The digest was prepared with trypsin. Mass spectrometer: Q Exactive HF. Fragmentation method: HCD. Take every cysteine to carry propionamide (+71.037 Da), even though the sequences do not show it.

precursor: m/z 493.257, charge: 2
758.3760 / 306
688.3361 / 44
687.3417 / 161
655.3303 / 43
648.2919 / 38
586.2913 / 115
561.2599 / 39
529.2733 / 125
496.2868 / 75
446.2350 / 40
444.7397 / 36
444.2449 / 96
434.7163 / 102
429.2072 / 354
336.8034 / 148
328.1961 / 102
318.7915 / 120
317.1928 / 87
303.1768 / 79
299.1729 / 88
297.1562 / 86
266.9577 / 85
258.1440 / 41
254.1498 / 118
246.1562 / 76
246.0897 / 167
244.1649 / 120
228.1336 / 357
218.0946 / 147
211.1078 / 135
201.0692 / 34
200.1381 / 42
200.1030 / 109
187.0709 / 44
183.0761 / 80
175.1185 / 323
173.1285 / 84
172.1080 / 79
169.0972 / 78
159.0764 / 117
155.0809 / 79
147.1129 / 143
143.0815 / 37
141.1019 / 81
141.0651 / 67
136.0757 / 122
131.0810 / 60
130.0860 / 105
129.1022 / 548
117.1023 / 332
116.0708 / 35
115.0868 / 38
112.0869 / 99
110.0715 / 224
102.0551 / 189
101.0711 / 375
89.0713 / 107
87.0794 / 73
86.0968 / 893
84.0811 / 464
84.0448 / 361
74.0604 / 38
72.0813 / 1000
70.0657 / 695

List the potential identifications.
{"VQATGPEAGR": "99%"}

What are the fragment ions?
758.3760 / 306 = y8
688.3361 / 44 = ?
687.3417 / 161 = y7
655.3303 / 43 = ?
648.2919 / 38 = ?
586.2913 / 115 = y6
561.2599 / 39 = ?
529.2733 / 125 = y5
496.2868 / 75 = ?
446.2350 / 40 = ?
444.7397 / 36 = ?
444.2449 / 96 = ?
434.7163 / 102 = y9-H2O²⁺
429.2072 / 354 = ?
336.8034 / 148 = ?
328.1961 / 102 = ?
318.7915 / 120 = ?
317.1928 / 87 = ?
303.1768 / 79 = y3
299.1729 / 88 = b3
297.1562 / 86 = ?
266.9577 / 85 = ?
258.1440 / 41 = ?
254.1498 / 118 = ?
246.1562 / 76 = ?
246.0897 / 167 = ?
244.1649 / 120 = ?
228.1336 / 357 = b2
218.0946 / 147 = ?
211.1078 / 135 = b2-NH3
201.0692 / 34 = ?
200.1381 / 42 = a2
200.1030 / 109 = ?
187.0709 / 44 = ?
183.0761 / 80 = ?
175.1185 / 323 = y1
173.1285 / 84 = ?
172.1080 / 79 = ?
169.0972 / 78 = ?
159.0764 / 117 = ?
155.0809 / 79 = ?
147.1129 / 143 = ?
143.0815 / 37 = ?
141.1019 / 81 = ?
141.0651 / 67 = ?
136.0757 / 122 = ?
131.0810 / 60 = ?
130.0860 / 105 = ?
129.1022 / 548 = ?
117.1023 / 332 = ?
116.0708 / 35 = ?
115.0868 / 38 = ?
112.0869 / 99 = imm. R-NH3
110.0715 / 224 = ?
102.0551 / 189 = imm. E
101.0711 / 375 = imm. Q
89.0713 / 107 = ?
87.0794 / 73 = ?
86.0968 / 893 = ?
84.0811 / 464 = ?
84.0448 / 361 = imm. E-H2O
74.0604 / 38 = imm. T
72.0813 / 1000 = imm. V
70.0657 / 695 = imm. P

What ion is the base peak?
The signal at m/z 72.0813 is annotated imm. V: the immonium ion of valine.

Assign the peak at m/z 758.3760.
What appears at m/z 758.3760 is y8, namely the last 8 residues (ATGPEAGR), charge 1+.

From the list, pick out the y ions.
y1, y3, y5, y6, y7 and y8.